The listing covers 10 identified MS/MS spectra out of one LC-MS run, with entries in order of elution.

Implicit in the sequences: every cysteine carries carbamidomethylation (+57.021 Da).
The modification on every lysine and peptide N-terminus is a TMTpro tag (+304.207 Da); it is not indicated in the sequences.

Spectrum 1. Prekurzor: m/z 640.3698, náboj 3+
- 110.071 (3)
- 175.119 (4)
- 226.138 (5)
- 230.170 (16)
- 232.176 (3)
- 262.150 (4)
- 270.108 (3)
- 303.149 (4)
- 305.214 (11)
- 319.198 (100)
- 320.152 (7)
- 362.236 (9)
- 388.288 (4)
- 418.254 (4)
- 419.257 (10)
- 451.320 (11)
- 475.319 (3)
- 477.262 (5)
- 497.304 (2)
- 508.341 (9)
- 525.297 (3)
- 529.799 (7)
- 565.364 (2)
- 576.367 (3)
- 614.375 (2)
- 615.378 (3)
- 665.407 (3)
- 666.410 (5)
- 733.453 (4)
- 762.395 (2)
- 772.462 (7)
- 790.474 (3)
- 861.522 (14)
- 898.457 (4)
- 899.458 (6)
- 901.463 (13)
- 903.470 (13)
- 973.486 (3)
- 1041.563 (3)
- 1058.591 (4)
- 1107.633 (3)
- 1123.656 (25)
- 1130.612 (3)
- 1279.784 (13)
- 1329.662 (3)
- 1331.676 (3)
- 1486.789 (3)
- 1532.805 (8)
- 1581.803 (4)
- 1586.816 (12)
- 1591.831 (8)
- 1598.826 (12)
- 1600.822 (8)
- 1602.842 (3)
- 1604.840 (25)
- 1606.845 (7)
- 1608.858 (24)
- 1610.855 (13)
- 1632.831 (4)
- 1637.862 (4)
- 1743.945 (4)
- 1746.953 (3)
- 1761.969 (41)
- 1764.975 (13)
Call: GLTGRPGDAGPQGK
Reliability: 90%
Other candidates: -
Modifications: only the fixed ones | Molecular formula: C70[13C]14H141N21[15N]4O25 | From protein: Collagen alpha-1(II) chain (Col2a1, P28481)
Fragment annotation: 451.320: y1, 508.341: y2, 733.453: y4, 790.474: y5, 1130.612: y9, 362.236: b1, 475.319: b2, 576.367: b3, 1058.591: b8, 529.799: b8^2, 615.378: b4-H2O, 772.462: b5-NH3, 1041.563: b8-NH3, 305.214: intact tag

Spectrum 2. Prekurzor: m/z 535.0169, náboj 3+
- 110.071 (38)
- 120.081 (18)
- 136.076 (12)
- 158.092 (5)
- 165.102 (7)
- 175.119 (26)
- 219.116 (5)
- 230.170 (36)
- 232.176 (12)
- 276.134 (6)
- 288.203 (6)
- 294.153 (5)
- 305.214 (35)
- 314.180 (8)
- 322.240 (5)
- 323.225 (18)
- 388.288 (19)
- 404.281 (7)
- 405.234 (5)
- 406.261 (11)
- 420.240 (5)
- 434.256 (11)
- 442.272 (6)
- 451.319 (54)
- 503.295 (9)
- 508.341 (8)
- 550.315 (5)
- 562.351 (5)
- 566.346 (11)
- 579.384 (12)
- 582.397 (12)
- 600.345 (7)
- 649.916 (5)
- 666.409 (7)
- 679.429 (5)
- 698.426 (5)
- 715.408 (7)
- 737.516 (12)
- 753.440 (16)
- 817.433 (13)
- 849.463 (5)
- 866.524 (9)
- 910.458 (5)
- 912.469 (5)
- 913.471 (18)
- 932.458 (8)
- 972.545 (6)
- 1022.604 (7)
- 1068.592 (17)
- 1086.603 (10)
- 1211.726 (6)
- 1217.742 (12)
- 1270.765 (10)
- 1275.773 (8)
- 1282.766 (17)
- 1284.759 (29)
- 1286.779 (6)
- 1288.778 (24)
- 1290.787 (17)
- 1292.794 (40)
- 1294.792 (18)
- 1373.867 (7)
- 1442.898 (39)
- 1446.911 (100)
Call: KISGTGK
Reliability: 90%
Other candidates: -
Modifications: only the fixed ones | Molecular formula: C53[13C]21H130N12[15N]6O19 | From protein: Nucleolar protein 58 (Nop58, Q6DFW4)
Fragment annotation: 451.319: y1, 508.341: y2, 666.409: y4, 753.440: y5, 866.524: y6, 737.516: b1, 305.214: intact tag

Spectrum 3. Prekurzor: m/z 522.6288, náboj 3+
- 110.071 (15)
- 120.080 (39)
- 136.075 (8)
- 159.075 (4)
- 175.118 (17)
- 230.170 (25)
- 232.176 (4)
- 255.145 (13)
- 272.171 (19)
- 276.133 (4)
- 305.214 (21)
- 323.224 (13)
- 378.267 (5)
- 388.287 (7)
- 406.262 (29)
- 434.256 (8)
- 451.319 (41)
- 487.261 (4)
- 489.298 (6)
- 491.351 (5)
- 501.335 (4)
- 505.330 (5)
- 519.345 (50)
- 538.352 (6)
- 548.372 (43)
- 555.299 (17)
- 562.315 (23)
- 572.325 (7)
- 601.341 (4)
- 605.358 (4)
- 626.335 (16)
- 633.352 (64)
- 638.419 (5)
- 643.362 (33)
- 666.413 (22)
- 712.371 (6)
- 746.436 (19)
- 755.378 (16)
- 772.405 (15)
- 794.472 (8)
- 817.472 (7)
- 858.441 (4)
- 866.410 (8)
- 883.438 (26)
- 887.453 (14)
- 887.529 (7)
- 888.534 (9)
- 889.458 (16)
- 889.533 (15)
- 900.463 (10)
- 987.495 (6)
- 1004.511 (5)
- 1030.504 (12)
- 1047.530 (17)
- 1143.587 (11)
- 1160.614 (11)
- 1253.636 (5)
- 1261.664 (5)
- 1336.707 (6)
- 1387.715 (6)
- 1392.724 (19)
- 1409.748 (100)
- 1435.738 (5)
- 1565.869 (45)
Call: TLFQEAGSRPR
Reliability: 99%
Other candidates: -
Modifications: only the fixed ones | Molecular formula: C62[13C]7H113N19[15N]2O20 | From protein: Low-density lipoprotein receptor (Ldlr, P35951)
Fragment annotation: 175.118: y1, 272.171: y2, 572.325: y5, 643.362: y6, 772.405: y7, 900.463: y8, 1047.530: y9, 1160.614: y10, 406.262: b1, 519.345: b2, 666.413: b3, 794.472: b4, 255.145: y2-NH3, 555.299: y5-NH3, 626.335: y6-NH3, 755.378: y7-NH3, 883.438: y8-NH3, 1030.504: y9-NH3, 1143.587: y10-NH3, 501.335: b2-H2O, 378.267: a1, 491.351: a2, 638.419: a3, 1565.869: prec, 120.080: imm. F, 305.214: intact tag

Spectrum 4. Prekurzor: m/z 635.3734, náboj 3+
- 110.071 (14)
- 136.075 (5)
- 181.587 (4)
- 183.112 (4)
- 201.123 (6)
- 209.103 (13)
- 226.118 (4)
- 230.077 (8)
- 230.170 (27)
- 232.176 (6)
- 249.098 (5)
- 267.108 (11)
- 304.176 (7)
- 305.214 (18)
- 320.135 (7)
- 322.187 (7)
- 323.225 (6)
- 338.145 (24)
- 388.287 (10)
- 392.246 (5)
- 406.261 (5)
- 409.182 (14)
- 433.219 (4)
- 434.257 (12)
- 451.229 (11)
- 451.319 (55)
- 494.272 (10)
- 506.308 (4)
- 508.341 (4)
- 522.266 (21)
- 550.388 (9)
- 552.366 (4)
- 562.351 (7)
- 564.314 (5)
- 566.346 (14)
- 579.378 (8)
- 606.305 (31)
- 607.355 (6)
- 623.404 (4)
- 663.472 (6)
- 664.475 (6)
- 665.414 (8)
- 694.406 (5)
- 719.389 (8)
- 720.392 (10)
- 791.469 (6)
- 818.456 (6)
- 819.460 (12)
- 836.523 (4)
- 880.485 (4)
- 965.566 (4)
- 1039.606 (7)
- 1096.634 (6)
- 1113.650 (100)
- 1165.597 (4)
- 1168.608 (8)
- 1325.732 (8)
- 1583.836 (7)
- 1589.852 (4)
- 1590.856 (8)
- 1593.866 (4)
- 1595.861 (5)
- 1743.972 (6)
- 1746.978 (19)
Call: SKEAWDAGK
Reliability: 90%
Other candidates: -
Modifications: only the fixed ones | Molecular formula: C67[13C]21H141N15[15N]6O24 | From protein: Acetyl-CoA acetyltransferase, mitochondrial (Acat1, Q8QZT1)
Fragment annotation: 451.319: y1, 508.341: y2, 579.378: y3, 694.406: y4, 880.485: y5, 392.246: b1, 1325.732: b6, 562.351: y3-NH3, 305.214: intact tag

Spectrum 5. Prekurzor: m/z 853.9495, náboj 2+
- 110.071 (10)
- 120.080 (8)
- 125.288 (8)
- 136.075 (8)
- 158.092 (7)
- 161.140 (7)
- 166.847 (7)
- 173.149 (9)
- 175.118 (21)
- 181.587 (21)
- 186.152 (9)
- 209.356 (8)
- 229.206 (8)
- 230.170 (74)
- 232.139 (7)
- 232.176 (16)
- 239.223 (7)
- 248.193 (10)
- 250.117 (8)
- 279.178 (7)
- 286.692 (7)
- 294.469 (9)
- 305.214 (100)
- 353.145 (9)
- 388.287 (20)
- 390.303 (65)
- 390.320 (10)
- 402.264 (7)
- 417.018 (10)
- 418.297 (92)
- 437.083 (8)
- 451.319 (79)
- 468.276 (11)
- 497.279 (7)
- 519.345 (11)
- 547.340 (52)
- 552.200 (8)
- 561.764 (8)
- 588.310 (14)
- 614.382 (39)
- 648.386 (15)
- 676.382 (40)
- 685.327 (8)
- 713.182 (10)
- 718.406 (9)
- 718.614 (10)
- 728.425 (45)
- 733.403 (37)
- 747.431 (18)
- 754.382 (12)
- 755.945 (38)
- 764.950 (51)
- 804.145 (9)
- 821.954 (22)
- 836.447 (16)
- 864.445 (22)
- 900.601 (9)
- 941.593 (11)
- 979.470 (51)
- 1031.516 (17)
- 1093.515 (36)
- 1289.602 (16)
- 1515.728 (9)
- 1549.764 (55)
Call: LEEGMDNYK
Reliability: 99%
Other candidates: -
Modifications: only the fixed ones | Molecular formula: C62[13C]14H121N13[15N]4O24S | From protein: Glutathione S-transferase omega-1 (Gsto1, O09131)
Fragment annotation: 451.319: y1, 614.382: y2, 728.425: y3, 1031.516: y6, 1289.602: y8, 418.297: b1, 547.340: b2, 676.382: b3, 733.403: b4, 864.445: b5, 979.470: b6, 1093.515: b7, 390.303: a1, 519.345: a2, 648.386: a3, 836.447: a5, 136.075: imm. Y, 305.214: intact tag

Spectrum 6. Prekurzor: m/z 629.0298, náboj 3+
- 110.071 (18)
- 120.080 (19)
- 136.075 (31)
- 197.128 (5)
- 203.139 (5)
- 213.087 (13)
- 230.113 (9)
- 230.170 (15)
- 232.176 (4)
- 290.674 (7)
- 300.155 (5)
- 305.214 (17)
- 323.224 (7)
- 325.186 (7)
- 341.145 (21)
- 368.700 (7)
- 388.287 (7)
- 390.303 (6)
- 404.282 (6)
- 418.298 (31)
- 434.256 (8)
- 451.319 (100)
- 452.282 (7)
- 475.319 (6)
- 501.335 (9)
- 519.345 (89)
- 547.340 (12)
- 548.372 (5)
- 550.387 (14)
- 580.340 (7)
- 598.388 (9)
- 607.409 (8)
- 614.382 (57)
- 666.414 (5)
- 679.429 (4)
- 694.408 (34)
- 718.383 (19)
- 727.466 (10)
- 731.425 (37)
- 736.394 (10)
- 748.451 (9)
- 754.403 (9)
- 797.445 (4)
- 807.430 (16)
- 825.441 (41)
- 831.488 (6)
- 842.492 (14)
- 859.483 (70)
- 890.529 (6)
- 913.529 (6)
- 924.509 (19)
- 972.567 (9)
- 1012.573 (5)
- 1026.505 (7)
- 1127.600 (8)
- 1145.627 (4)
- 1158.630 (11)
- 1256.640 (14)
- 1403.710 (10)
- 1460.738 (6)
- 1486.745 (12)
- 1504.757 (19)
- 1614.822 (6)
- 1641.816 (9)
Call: ELFPVQMEGVK
Reliability: 99%
Other candidates: -
Modifications: only the fixed ones | Molecular formula: C74[13C]14H143N15[15N]4O23S | From protein: Mitochondrial import receptor subunit TOM40 homolog (Tomm40, Q9QYA2)
Fragment annotation: 451.319: y1, 550.387: y2, 607.409: y3, 434.256: b1, 547.340: b2, 694.408: b3, 890.529: b5, 519.345: a2, 666.414: a3, 325.186: PVQ internal, 120.080: imm. F, 305.214: intact tag

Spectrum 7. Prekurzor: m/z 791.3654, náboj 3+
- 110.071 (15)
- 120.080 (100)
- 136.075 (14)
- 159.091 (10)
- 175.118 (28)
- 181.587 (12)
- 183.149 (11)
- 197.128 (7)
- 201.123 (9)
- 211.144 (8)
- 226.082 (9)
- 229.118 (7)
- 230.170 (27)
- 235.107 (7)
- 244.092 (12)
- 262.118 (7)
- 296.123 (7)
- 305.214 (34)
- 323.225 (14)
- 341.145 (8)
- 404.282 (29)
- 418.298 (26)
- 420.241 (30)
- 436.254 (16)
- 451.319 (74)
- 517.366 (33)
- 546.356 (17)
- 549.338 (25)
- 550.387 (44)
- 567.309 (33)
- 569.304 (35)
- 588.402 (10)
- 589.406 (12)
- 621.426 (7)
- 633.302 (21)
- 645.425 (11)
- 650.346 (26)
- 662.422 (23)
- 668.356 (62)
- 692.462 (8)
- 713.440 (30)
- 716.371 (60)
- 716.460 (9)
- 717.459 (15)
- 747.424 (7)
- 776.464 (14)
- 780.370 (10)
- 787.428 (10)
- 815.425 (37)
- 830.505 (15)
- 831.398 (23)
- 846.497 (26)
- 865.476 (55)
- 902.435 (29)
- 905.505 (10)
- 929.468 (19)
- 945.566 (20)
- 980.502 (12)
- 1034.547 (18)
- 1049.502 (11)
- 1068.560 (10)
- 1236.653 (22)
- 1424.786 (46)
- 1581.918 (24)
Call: DFTFNQDSFADFPDM[Oxidation]VR
Reliability: 99%
Other candidates: -
Modifications: oxidation on M15 | Molecular formula: C100[13C]7H151N23[15N]2O34S | From protein: Lysosomal alpha-glucosidase (Gaa, P70699)
Fragment annotation: 175.118: y1, 633.302: y5, 780.370: y6, 420.241: b1, 567.309: b2, 668.356: b3, 815.425: b4, 929.468: b5, 569.304: y5-CH4SO, 716.371: y6-CH4SO, 831.398: y7-CH4SO, 902.435: y8-CH4SO, 1049.502: y9-CH4SO, 650.346: b3-H2O, 787.428: a4, 120.080: imm. F, 305.214: intact tag
Likely co-fragmented peptide: LQVSNVLSQPLAQAAVK, charge 3, m/z 792.15; its peaks: 451.319: y1, 546.356: b2, 550.387: y2, 621.426: y3, 645.425: b3, 692.462: y4, 846.497: b5, 945.566: b6

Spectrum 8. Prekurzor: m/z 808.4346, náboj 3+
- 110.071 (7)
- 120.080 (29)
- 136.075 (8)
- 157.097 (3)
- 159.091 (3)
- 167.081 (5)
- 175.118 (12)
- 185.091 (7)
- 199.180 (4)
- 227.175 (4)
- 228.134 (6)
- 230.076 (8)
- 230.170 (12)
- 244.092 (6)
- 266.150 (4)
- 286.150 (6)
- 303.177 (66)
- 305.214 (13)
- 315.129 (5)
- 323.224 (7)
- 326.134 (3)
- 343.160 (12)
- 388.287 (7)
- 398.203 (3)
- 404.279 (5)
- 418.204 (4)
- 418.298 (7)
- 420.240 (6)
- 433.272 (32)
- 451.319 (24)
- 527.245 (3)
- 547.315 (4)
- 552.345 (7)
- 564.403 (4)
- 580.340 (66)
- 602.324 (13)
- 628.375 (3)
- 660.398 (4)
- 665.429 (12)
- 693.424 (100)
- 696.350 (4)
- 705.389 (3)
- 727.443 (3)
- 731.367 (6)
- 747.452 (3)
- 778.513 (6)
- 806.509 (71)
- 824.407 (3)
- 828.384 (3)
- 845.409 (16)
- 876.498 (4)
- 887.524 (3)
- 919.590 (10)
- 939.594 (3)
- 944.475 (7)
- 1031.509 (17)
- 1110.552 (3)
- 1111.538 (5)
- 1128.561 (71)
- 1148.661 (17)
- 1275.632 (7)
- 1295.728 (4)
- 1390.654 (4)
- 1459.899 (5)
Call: QFLILNDFPSVNEAIDQR
Reliability: 99%
Other candidates: -
Modifications: only the fixed ones | Molecular formula: C103[13C]7H172N26[15N]2O33 | From protein: Mediator of RNA polymerase II transcription subunit 22 (Med22, Q62276)
Fragment annotation: 175.118: y1, 303.177: y2, 418.204: y3, 266.150: y4^2, 602.324: y5, 731.367: y6, 845.409: y7, 944.475: y8, 1031.509: y9, 1128.561: y10, 1275.632: y11, 1390.654: y12, 433.272: b1, 580.340: b2, 693.424: b3, 806.509: b4, 919.590: b5, 1148.661: b7, 1295.728: b8, 286.150: y2-NH3, 828.384: y7-NH3, 1110.552: y10-H2O, 1111.538: y10-NH3, 552.345: a2, 665.429: a3, 778.513: a4, 157.097: PS-CO internal, 167.081: PS-H2O internal, 185.091: PS internal, 199.180: LI-CO internal, 227.175: LI internal, 228.134: LN internal, 230.076: ND internal, 244.092: NE internal, 315.129: NEA internal, 343.160: LND internal, 398.203: PSVN internal, 527.245: PSVNE internal, 120.080: imm. F, 305.214: intact tag

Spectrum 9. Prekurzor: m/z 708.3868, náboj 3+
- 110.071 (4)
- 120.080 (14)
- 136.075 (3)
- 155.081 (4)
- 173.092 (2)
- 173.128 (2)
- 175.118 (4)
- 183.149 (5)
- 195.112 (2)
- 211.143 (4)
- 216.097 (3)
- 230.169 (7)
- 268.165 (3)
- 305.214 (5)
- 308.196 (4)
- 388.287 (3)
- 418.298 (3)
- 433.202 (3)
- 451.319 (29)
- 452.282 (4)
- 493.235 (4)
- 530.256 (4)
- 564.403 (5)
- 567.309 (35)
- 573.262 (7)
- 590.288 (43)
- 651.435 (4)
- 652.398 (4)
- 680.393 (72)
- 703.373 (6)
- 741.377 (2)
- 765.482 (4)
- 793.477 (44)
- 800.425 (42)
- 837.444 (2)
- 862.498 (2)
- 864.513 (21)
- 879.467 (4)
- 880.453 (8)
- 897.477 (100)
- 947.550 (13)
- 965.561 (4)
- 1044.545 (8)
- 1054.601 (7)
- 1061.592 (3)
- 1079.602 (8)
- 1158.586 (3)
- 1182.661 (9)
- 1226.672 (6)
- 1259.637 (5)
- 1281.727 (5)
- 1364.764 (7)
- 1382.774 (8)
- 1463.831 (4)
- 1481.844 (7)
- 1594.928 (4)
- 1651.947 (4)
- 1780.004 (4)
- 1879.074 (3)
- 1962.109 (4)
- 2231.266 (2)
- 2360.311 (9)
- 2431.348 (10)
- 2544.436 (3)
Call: FDLLATNFPPLPGSSSR
Reliability: 99%
Other candidates: -
Modifications: only the fixed ones | Molecular formula: C91[13C]7H152N22[15N]2O28 | From protein: La-related protein 4 (Larp4, Q8BWW4)
Fragment annotation: 175.118: y1, 493.235: y5, 590.288: y6, 703.373: y7, 800.425: y8, 897.477: y9, 1044.545: y10, 1158.586: y11, 1259.637: y12, 452.282: b1, 567.309: b2, 680.393: b3, 793.477: b4, 864.513: b5, 965.561: b6, 1079.602: b7, 1226.672: b8, 573.262: y6-NH3, 879.467: y9-H2O, 880.453: y9-NH3, 947.550: b6-H2O, 1061.592: b7-H2O, 652.398: a3, 765.482: a4, 155.081: PG internal, 173.092: AT internal, 183.149: PL-CO internal, 195.112: PP internal, 211.143: PL internal, 216.097: TN internal, 268.165: LPG internal, 308.196: PPL internal, 120.080: imm. F, 305.214: intact tag

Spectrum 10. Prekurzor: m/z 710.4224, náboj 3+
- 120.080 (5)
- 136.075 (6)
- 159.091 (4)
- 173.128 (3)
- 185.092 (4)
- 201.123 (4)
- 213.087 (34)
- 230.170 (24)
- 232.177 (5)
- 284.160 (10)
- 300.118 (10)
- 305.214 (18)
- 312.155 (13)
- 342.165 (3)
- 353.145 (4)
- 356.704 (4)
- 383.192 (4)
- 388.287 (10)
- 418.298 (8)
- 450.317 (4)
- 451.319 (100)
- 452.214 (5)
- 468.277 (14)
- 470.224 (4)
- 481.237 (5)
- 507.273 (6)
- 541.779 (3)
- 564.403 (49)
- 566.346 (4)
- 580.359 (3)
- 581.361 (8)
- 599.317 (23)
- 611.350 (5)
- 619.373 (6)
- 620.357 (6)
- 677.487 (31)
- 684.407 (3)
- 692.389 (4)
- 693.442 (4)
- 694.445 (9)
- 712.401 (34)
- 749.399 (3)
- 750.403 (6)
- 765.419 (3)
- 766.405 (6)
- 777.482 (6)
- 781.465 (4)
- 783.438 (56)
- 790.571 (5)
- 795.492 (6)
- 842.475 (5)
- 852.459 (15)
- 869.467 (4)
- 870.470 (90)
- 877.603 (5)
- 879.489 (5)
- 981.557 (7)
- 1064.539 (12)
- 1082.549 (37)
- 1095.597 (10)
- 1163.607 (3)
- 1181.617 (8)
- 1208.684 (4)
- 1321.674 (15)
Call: YMLASPDVASILLK
Reliability: 99%
Other candidates: -
Modifications: only the fixed ones | Molecular formula: C86[13C]14H167N17[15N]4O26S | From protein: Sodium/myo-inositol cotransporter (Slc5a3, Q9JKZ2)
Fragment annotation: 451.319: y1, 564.403: y2, 677.487: y3, 790.571: y4, 877.603: y5, 468.277: b1, 599.317: b2, 712.401: b3, 783.438: b4, 870.470: b5, 1082.549: b7, 1181.617: b8, 852.459: b5-H2O, 1064.539: b7-H2O, 1163.607: b8-H2O, 1321.674: b10-H2O, 684.407: a3, 842.475: a5, 173.128: SI-CO internal, 185.092: SP internal, 201.123: SI internal, 213.087: PD internal, 300.118: SPD internal, 312.155: PDV internal, 383.192: PDVA internal, 470.224: PDVAS internal, 136.075: imm. Y, 305.214: intact tag

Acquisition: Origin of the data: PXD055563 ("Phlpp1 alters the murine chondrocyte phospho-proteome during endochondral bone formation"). The analysed material came from Mus musculus. Recorded for this sample: material: chondrocytes; extract: total protein (unenriched); fraction: 09. Peptides were generated by digestion with trypsin. The mass spectrometer used for acquisition was Orbitrap Fusion Lumos.